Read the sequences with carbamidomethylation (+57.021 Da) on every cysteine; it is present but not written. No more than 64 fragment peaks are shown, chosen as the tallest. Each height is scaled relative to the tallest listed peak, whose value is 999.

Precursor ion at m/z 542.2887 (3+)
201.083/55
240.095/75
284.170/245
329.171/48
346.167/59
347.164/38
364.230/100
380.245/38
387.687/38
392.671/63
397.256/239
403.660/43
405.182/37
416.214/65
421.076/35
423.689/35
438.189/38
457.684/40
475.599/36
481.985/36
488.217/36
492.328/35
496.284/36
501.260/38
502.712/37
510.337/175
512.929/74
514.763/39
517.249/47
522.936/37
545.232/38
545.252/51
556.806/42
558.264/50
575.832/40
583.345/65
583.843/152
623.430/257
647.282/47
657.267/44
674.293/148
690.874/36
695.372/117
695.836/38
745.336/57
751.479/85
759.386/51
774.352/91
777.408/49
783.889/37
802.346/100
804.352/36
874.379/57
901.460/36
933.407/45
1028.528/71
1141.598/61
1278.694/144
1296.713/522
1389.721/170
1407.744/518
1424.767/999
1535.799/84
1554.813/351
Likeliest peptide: AEQMREEQLLLHK
Match confidence: 0.99
Modified residues: none; Theoretical neutral mass: 1623.8403 Da; Precursor error: +2.5 ppm; Intensity explained: 57%; Bonds covered: 10 of 12; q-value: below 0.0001; Organism: Caulobacter vibrioides; Order not shown by the fragments: R5-E6, H12-K13
Interpreted peaks: 284.170 y2; 397.256 y3; 510.337 y4; 623.430 y5; 751.479 y6; 583.345 y9(2+); 1296.713 y10; 1424.767 y11; 475.599 y11(3+); 777.408 y12(2+); 201.083 b2; 745.336 b6; 874.379 b7; 558.264 b9(2+); 492.328 y4-H2O; 496.284 y8-H2O(2+); 1278.694 y10-H2O; 1407.744 y11-NH3; 1535.799 y12-H2O; 545.252 EQMR internal

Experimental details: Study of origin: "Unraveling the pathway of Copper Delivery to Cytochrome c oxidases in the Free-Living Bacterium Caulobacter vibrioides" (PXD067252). The specimen is from Caulobacter vibrioides NA1000. Sample conditions: strain: NA1000; material: whole cells. Proteins were proteolysed with trypsin. Acquisition instrument: timsTOF Pro.